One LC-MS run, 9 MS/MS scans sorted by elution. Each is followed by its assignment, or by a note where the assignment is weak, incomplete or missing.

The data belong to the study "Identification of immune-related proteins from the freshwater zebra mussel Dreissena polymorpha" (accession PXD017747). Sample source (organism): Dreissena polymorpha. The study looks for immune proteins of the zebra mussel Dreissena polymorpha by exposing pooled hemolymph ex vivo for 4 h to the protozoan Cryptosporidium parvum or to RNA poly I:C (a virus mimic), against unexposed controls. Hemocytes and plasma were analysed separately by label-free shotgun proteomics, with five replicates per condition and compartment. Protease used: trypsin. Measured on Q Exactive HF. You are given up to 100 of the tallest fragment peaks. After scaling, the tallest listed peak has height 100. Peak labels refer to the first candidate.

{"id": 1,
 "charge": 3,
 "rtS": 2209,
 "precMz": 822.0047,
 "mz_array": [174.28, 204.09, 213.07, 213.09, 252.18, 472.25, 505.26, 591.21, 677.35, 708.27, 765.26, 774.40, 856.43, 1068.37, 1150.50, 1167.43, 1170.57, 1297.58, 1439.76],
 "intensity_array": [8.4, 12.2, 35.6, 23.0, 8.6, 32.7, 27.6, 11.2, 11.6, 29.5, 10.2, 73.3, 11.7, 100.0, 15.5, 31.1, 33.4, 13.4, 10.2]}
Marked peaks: {"y4": 505.26, "b5": 591.21, "y6": 677.35, "b6": 765.26, "y7": 774.40, "b9": 1068.37, "y10": 1150.50, "b10": 1167.43, "y11": 1297.58}
Putative IDs:
- RC[Carbamidomethyl]GGC[Carbamidomethyl]C[Propionamide]TSDVFSC[Carbamidomethyl]EPTATQEK | uncertain, 40%
Measured neutral mass: 2462.992 Da

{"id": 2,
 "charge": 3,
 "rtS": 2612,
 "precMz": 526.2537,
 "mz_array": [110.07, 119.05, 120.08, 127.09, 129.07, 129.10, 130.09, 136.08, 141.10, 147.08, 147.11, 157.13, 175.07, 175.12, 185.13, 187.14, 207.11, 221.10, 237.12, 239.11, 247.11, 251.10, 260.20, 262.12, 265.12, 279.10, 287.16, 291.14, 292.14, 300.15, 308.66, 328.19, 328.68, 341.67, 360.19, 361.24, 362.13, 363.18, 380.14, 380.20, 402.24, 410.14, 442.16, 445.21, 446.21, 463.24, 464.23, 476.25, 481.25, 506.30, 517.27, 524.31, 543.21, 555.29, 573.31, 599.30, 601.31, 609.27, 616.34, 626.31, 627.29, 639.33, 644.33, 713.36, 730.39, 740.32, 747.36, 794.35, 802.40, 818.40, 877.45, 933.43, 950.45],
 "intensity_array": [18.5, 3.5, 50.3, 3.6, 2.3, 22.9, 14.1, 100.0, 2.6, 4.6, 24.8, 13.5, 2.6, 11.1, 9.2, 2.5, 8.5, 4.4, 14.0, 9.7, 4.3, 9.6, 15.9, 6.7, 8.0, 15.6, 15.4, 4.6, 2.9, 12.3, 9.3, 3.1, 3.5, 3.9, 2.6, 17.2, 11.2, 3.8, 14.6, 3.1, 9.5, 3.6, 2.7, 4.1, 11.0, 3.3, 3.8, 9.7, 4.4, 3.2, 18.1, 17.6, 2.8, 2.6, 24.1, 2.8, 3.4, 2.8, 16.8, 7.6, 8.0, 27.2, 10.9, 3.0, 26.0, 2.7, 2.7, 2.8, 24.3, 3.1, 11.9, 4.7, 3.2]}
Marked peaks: {"H immonium": 110.07, "y1-H2O": 129.10, "y1-NH3": 130.09, "Y immonium": 136.08, "y1": 147.11, "int HT-H2O": 221.10, "int TY-CO": 237.12, "int HT": 239.11, "int TY-H2O": 247.11, "int YD-CO": 251.10, "y2": 260.20, "int TY": 265.12, "int YD": 279.10, "y3": 361.24, "int DYT-H2O": 362.13, "b3-NH3": 363.18, "int DYT": 380.14, "b3": 380.20, "int MYD": 410.14, "int YDY": 442.16, "b4-H2O": 463.24, "b4-NH3": 464.23, "b4": 481.25, "y4-H2O": 506.30, "y4": 524.31, "int YDYT": 543.21, "b5-H2O": 626.31, "b5-NH3": 627.29, "y5": 639.33, "b5": 644.33, "y6": 802.40, "y7": 933.43}
Putative IDs:
- AK[Carbamyl]HTYMYDYTIK | favoured, 75%
- [Carbamyl]-AKHTYMYDYTIK | outside chance, 10%
Same sequence; the site is what is uncertain.
Source protein: Vitellogenin domain-containing protein (DPMN_192633, A0A9D4BFA6) | Organism: Dreissena polymorpha | Measured neutral mass: 1575.739 Da

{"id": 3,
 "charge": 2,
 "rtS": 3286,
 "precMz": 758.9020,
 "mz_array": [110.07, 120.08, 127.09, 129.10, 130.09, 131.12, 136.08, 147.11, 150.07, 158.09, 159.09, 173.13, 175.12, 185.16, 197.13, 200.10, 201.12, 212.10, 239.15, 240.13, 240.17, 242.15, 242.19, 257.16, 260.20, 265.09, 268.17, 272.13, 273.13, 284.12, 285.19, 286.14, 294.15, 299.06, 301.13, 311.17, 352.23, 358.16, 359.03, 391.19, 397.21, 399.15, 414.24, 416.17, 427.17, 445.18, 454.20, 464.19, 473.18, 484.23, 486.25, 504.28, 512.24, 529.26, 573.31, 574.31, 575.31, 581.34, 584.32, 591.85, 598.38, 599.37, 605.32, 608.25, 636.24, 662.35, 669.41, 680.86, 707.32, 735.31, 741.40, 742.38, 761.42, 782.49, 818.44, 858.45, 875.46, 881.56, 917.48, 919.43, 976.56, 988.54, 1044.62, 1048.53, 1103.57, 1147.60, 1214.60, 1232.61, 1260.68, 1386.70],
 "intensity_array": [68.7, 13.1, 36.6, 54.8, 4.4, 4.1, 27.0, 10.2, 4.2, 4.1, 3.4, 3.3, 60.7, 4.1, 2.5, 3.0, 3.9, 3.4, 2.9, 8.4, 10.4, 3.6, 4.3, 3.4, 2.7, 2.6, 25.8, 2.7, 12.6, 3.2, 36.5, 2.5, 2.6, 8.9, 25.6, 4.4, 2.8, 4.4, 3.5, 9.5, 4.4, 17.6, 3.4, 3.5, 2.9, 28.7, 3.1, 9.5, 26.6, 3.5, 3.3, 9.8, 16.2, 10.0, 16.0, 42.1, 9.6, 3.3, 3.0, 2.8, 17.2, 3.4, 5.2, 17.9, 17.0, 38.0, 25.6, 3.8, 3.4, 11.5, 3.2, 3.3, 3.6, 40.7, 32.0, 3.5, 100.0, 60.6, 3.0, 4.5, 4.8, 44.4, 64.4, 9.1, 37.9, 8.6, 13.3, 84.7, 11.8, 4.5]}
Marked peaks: {"y1-NH3": 158.09, "y1": 175.12, "b2-NH3": 268.17, "y2-H2O": 272.13, "b2": 285.19, "y3": 391.19, "b3-NH3": 397.21, "b3": 414.24, "int K[Carbamyl]ED": 416.17, "y4": 504.28, "b4-NH3": 512.24, "b4": 529.26, "y5": 605.32, "y6": 662.35, "y7": 761.42, "y8": 818.44, "y9": 875.46, "y10": 988.54, "y11": 1103.57, "y12-H2O": 1214.60, "y12": 1232.61}
Putative IDs:
- IK[Carbamyl]EDLGGVGTITDR | favoured, 80%
- [Carbamyl]-IKEDLGGVGTITDR | outside chance, 10%
Same sequence; the site is what is uncertain.
Source protein: Apple domain-containing protein (DPMN_062230, A0A9D4C9F4) | Organism: Dreissena polymorpha | Measured neutral mass: 1515.789 Da

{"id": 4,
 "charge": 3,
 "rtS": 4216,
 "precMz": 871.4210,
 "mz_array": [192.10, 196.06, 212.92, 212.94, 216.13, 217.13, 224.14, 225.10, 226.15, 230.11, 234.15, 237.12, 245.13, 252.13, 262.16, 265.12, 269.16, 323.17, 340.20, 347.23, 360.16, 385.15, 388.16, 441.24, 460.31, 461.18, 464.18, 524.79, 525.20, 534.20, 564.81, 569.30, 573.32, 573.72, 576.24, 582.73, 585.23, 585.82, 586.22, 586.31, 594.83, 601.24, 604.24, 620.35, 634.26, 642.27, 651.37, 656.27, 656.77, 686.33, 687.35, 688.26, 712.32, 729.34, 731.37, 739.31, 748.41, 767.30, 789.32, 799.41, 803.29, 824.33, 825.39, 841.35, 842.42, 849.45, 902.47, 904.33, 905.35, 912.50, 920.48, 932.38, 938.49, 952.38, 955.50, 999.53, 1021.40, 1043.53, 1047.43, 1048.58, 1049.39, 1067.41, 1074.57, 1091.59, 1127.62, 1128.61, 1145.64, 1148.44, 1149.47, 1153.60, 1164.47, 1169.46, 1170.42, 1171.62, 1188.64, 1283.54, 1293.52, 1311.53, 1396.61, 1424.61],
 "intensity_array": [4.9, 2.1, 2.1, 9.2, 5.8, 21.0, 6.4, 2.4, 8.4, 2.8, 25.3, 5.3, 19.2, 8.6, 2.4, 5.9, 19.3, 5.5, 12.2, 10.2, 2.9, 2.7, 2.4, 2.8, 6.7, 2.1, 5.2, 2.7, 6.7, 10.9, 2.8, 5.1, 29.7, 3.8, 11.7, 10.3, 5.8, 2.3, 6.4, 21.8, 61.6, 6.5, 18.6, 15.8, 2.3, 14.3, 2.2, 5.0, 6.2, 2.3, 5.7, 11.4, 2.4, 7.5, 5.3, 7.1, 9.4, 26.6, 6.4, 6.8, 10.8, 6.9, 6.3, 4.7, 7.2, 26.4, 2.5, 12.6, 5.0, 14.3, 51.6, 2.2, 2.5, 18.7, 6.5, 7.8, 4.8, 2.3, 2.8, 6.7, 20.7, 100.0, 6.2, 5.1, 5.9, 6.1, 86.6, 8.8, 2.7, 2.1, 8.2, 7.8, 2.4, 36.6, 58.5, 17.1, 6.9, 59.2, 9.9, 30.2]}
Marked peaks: {"y2-H2O": 216.13, "int PF-CO": 217.13, "int SH": 225.10, "int TQ": 230.11, "y2": 234.15, "a2": 237.12, "int PF": 245.13, "b2": 265.12, "int PK[Carbamyl]": 269.16, "int PK[Carbamyl]A": 340.20, "y3": 347.23, "int DPF": 360.16, "int SHY": 388.16, "int PK[Carbamyl]AT": 441.24, "y4": 460.31, "int ATQC[Carbamidomethyl]": 461.18, "int YGQD": 464.18, "b9-H2O^2": 525.20, "b9^2": 534.20, "int PK[Carbamyl]ATQ": 569.30, "b10-H2O^2": 573.72, "a5": 576.24, "b10^2": 582.73, "y10-H2O^2": 585.82, "b5-H2O": 586.22, "y10-NH3^2": 586.31, "y10^2": 594.83, "b5": 604.24, "y5": 620.35, "y11^2": 651.37, "b11^2": 656.27, "b11^2 iso1": 656.77, "int PK[Carbamyl]ATQC[Carbamidomethyl]": 729.34, "y6-NH3": 731.37, "a6": 739.31, "y6": 748.41, "b6": 767.30, "b7": 824.33, "y7": 849.45, "y8-H2O": 902.47, "y8": 920.48, "b8": 952.38, "b9-H2O": 1049.39, "b9": 1067.41, "y9-NH3": 1074.57, "y9": 1091.59, "b10": 1164.47, "y10-NH3": 1171.62, "y10": 1188.64, "a11": 1283.54, "b11-H2O": 1293.52, "b11": 1311.53, "b12": 1424.61}
Putative IDs:
- YTDSHYGQDPFIPK[Carbamyl]ATQC[Carbamidomethyl]LLSK | probable, 90%
Precursor mass error: +1.3 ppm | Source protein: Vitellogenin domain-containing protein (DPMN_192633, A0A9D4BFA6) | Organism: Dreissena polymorpha | Measured neutral mass: 2611.241 Da

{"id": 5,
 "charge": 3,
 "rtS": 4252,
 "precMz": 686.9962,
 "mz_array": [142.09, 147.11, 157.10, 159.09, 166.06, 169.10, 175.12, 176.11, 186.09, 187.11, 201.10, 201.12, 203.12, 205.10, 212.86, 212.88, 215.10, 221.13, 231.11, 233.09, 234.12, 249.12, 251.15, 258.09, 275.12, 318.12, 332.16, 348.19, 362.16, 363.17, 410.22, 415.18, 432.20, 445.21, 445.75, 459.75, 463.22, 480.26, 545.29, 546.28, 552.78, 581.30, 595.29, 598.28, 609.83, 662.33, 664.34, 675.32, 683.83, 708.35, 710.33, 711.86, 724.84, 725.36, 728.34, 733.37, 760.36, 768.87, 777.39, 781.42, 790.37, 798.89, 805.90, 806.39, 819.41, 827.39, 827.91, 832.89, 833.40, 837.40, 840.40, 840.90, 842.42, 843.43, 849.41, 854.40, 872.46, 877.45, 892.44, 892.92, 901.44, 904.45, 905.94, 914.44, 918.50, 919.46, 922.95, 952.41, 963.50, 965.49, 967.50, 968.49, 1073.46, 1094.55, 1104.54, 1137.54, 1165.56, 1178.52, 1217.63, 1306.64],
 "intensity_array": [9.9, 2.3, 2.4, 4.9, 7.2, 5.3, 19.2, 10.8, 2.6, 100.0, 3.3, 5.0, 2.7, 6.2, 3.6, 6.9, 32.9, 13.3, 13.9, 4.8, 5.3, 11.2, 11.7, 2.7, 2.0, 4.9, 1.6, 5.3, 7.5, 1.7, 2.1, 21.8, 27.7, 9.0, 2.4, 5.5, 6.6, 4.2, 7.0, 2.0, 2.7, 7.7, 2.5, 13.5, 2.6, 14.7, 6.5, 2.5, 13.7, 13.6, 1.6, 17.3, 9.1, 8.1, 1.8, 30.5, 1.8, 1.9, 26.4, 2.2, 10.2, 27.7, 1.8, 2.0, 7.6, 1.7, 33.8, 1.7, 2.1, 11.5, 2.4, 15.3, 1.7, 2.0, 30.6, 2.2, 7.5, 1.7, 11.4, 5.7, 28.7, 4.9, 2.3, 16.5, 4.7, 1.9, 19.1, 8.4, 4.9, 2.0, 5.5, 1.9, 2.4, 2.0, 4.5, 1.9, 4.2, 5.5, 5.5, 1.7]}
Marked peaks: {"y1": 175.12, "a2": 187.11, "int TM-CO": 205.10, "b2": 215.10, "int FT-CO": 221.13, "int FT-H2O": 231.11, "int TM": 233.09, "int FT": 249.12, "int PC[Carbamidomethyl]": 258.09, "y2-NH3": 318.12, "int TMV": 332.16, "y3-NH3": 415.18, "y3": 432.20, "b4-H2O": 445.21, "b4": 463.22, "y4": 545.29, "y9^2": 598.28, "b6-H2O": 675.32, "y10^2": 683.83, "y5": 708.35, "y11-NH3^2": 724.84, "y11^2": 733.37, "y12-NH3^2": 790.37, "y12^2": 798.89, "y6": 837.40, "y13-H2O^2": 840.40, "y13-NH3^2": 840.90, "y13^2": 849.41, "b14-NH3^2": 854.40, "y14^2": 922.95, "y9-NH3": 1178.52}
Putative IDs:
- DVFTMVK[Carbamyl]SRDEYLPC[Carbamidomethyl]R | probable, 90%
Precursor mass error: +0.2 ppm | Measured neutral mass: 2057.967 Da

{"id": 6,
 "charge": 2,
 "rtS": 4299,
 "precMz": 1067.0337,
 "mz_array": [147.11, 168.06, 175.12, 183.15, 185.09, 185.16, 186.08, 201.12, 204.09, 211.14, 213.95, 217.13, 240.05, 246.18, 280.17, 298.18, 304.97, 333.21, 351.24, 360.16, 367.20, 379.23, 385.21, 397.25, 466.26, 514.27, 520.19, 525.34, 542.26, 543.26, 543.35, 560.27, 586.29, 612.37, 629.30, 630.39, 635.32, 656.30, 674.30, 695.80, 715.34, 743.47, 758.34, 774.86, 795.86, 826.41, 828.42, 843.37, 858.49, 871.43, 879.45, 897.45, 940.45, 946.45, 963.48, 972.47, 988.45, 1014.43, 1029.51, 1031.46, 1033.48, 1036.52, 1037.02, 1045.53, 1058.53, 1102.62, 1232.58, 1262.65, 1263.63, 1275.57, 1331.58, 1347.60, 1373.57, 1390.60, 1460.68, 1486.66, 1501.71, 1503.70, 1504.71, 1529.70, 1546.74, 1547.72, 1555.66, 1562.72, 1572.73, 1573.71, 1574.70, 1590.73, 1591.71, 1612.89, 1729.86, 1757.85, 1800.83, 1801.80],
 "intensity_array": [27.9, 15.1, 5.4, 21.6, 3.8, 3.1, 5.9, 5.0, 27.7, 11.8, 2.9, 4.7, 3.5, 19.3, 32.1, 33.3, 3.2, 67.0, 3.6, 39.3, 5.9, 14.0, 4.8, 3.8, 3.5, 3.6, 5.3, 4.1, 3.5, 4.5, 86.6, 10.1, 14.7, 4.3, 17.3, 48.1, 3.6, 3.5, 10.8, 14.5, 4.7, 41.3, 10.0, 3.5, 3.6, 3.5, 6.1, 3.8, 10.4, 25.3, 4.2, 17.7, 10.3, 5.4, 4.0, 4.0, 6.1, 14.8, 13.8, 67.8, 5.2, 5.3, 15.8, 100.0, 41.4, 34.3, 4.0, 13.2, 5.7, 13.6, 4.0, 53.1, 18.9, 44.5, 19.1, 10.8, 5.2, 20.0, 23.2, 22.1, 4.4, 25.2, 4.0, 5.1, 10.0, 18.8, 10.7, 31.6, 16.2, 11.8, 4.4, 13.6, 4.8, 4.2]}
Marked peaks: {"y1": 147.11, "int PI-CO": 183.15, "int SP": 185.09, "int IS": 201.12, "int PI": 211.14, "y2": 246.18, "int ISP-H2O": 280.17, "int ISP": 298.18, "y3": 333.21, "int PFD": 360.16, "int SPIS": 385.21, "int PISV": 397.25, "b4": 514.27, "int C[Carbamidomethyl]PFD": 520.19, "y5-H2O": 525.34, "y5": 543.35, "int PFDIS": 560.27, "y6-H2O": 612.37, "b5": 629.30, "y6": 630.39, "b11^2": 695.80, "y7": 743.47, "b6": 758.34, "b13^2": 795.86, "y8": 858.49, "b7": 871.43, "y17-H2O^2": 972.47, "b8-NH3": 1014.43, "b8": 1031.46, "prec-NH3^2": 1058.53, "y10": 1102.62, "y11": 1262.65, "b10": 1275.57, "b11-NH3": 1373.57, "b11": 1390.60, "b12-NH3": 1486.66, "b12": 1503.70, "a13": 1562.72, "b13-H2O": 1572.73, "b13-NH3": 1573.71, "b13": 1590.73}
Putative IDs:
- K[Carbamyl]ARDDELC[Carbamidomethyl]PFDISPISVK | probable, 85%
Precursor mass error: -2.0 ppm | Source protein: Alpha-macroglobulin-like TED domain-containing protein (DPMN_022714, A0A9D4NPS0) | Organism: Dreissena polymorpha | Measured neutral mass: 2132.053 Da

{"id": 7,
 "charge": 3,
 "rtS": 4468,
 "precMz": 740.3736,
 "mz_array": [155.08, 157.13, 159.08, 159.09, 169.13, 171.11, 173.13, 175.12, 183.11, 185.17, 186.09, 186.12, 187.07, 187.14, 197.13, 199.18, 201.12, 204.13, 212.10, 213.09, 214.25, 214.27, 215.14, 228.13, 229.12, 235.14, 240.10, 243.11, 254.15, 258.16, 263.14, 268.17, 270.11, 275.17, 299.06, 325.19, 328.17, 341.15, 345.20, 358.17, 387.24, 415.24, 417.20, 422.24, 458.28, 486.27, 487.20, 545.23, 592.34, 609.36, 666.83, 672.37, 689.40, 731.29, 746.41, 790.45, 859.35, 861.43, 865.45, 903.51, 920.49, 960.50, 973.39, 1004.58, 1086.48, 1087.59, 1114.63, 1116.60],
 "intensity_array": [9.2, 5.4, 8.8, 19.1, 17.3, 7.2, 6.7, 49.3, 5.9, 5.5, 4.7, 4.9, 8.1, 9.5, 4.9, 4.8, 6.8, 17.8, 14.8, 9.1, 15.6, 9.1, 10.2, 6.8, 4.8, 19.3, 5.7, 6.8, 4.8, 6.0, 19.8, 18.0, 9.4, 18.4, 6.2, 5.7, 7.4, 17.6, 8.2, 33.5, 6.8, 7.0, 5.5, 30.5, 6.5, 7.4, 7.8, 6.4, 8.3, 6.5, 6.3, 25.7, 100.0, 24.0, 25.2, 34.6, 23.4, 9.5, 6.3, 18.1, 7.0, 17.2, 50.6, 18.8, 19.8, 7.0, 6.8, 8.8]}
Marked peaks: {"int PG": 155.08, "int GE-CO": 159.08, "int PV-CO": 169.13, "int GL": 171.11, "y2-H2O": 186.12, "int GE": 187.07, "int TL-CO": 187.14, "int PV": 197.13, "y2": 204.13, "int TL": 215.14, "int NI": 228.13, "int QN": 243.11, "int PVG": 254.15, "y5^2": 268.17, "y3": 275.17, "b3": 328.17, "y7^2": 345.20, "y4": 422.24, "int PGLFA": 486.27, "b5": 545.23, "y6": 592.34, "y7-NH3": 672.37, "y7": 689.40, "b7": 731.29, "y8": 790.45, "b8": 859.35, "b9": 973.39, "y10": 1004.58, "b10": 1086.48, "y11-H2O": 1114.63}
Putative IDs:
- MPVGC[Carbamidomethyl]GEQNIQTLTPGLFAGK isolated at M+1 | secure, 99%
Source protein: Alpha-macroglobulin-like TED domain-containing protein (DPMN_178347, A0A9D4IMI4) | Organism: Dreissena polymorpha | Measured neutral mass: 2218.099 Da (M+1 peak)

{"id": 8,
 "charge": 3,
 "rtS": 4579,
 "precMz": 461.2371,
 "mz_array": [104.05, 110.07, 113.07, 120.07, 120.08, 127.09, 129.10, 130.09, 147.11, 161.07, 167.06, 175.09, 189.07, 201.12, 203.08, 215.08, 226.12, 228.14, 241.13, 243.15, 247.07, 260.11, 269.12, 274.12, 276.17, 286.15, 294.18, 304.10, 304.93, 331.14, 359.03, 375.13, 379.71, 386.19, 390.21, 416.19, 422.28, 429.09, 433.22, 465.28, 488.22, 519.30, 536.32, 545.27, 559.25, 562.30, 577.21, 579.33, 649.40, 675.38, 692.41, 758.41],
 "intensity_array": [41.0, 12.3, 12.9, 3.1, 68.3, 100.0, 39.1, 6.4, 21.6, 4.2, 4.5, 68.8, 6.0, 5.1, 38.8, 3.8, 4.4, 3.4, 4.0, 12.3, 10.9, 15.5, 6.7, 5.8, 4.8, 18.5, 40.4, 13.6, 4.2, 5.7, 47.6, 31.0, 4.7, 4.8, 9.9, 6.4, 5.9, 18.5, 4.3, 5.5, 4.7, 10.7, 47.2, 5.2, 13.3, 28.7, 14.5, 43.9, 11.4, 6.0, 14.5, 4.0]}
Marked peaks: {"M immonium": 104.05, "F immonium": 120.08, "y1-H2O": 129.10, "y1-NH3": 130.09, "y1": 147.11, "int GM-CO": 161.07, "a2": 175.09, "int GM": 189.07, "b2": 203.08, "int IN": 228.14, "int MD": 247.07, "int MAG": 260.11, "b3": 274.12, "y2-H2O": 276.17, "int NK[Carbamyl]": 286.15, "y2": 294.18, "int GMD": 304.10, "b4": 331.14, "int AGMD": 375.13, "int NK[Carbamyl]F": 433.22, "y3": 465.28, "y4-NH3": 562.30, "b6": 577.21, "y4": 579.33, "y5-NH3": 675.38, "y5": 692.41}
Putative IDs:
- AMAGMDLINK[Carbamyl]FK | probable, 90%
Precursor mass error: +0.1 ppm | Source protein: Vitellogenin domain-containing protein (DPMN_192633, A0A9D4BFA6) | Organism: Dreissena polymorpha | Measured neutral mass: 1380.689 Da

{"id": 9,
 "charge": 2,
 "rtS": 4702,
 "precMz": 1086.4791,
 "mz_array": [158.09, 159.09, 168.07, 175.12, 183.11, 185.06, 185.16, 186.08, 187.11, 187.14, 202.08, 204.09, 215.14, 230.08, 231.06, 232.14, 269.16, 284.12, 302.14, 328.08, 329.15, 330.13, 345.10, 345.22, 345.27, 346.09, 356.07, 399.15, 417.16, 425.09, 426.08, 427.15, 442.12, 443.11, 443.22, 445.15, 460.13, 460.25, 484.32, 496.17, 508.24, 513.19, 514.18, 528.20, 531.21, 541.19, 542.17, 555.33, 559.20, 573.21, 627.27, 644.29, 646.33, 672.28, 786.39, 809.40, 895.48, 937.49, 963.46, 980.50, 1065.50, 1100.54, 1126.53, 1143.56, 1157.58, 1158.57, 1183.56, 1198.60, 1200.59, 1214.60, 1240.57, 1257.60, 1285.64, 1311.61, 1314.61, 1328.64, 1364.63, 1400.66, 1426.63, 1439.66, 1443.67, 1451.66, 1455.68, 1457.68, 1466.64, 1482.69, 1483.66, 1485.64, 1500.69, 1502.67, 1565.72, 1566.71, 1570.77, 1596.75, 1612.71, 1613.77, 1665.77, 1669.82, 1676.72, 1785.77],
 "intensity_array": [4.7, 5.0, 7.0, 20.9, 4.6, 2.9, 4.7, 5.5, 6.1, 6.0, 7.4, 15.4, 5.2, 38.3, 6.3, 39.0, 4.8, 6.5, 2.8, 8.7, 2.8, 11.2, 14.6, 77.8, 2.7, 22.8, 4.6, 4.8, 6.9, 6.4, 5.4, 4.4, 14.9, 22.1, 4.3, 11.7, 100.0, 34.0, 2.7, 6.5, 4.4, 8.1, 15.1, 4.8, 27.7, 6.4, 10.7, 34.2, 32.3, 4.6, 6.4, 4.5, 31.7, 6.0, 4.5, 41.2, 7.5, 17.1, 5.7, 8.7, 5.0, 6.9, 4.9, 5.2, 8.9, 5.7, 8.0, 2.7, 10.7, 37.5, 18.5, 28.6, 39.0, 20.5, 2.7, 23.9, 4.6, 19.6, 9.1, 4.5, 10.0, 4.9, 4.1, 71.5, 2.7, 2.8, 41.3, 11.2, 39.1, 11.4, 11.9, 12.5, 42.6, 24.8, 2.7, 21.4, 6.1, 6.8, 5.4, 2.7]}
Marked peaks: {"y1-NH3": 158.09, "W immonium": 159.09, "y1": 175.12, "a2": 202.08, "b2": 230.08, "int DD": 231.06, "y2": 232.14, "b3-NH3": 328.08, "int DDV": 330.13, "b3": 345.10, "y3": 345.22, "int DDD": 346.09, "b4-H2O": 442.12, "b4-NH3": 443.11, "int DDVL": 443.22, "int DDDV": 445.15, "b4": 460.13, "y4": 460.25, "a5": 531.21, "b5-H2O": 541.19, "b5-NH3": 542.17, "b5": 559.20, "a6": 644.29, "y5": 646.33, "b6": 672.28, "y6": 809.40, "y7-NH3": 963.46, "y7": 980.50, "y8-NH3": 1126.53, "y8": 1143.56, "y9-NH3": 1183.56, "y9": 1200.59, "y10-NH3": 1240.57, "y10": 1257.60, "y11-NH3": 1311.61, "y11": 1328.64, "y12-NH3": 1426.63, "y12": 1443.67, "y13-H2O": 1482.69, "y13-NH3": 1483.66, "y13": 1500.69, "y14-NH3": 1596.75, "y14": 1613.77}
Putative IDs:
- NDDDVLGDAGGYK[Carbamyl]YWDIGR | probable, 90%
Precursor mass error: -5.5 ppm | Source protein: Arginine kinase (DPMN_045310, A0A9D4I1A3) | Organism: Dreissena polymorpha | Measured neutral mass: 2170.944 Da